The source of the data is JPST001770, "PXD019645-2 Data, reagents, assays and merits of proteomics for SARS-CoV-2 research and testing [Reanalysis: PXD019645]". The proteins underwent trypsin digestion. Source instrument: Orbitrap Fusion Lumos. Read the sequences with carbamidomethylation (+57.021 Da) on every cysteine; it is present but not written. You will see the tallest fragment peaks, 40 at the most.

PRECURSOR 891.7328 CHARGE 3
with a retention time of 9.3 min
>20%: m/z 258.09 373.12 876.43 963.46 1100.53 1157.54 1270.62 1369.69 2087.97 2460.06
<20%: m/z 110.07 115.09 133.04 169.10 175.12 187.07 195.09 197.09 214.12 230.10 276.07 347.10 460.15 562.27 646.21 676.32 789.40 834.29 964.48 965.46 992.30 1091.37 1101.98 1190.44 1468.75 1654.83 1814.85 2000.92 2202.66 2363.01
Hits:
#1 VNPCDSGECGEVVLGHSSLNCNIR (99%)
Formula: C106H173N35O40S3
Calculated monoisotopic mass: 2672.1741 Da
Precursor error: +0.9 ppm
Bond coverage: 18 of 23
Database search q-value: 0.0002
Measured neutral mass: 2672.177 Da
Marked peaks:
175.12,y1+ +R
562.27,y4+ +CNI
676.32,y5+ +N
789.40,y6+ +L
876.43,y7+ +S
963.46,y8+ +S
1100.53,y9+ +H
1157.54,y10+ +G
1270.62,y11+ +L
1369.69,y12+ +V
1468.75,y13+ +V
1654.83,y15+ +GE
1814.85,y16+ +C
2000.92,y18+ +GE
2087.97,y19+ +S
1101.98,y20++ +D
2363.01,y21+ +C
2460.06,y22+ +P
214.12,b2+ +VN
197.09,b2-NH3+
187.07,internal GE
195.09,internal GH
230.10,internal PC-CO
258.09,internal PC
276.07,internal CD
347.10,internal GEC
373.12,internal PCD
460.15,internal PCDS
646.21,internal PCDSGE
110.07,imm H
133.04,imm C(cam)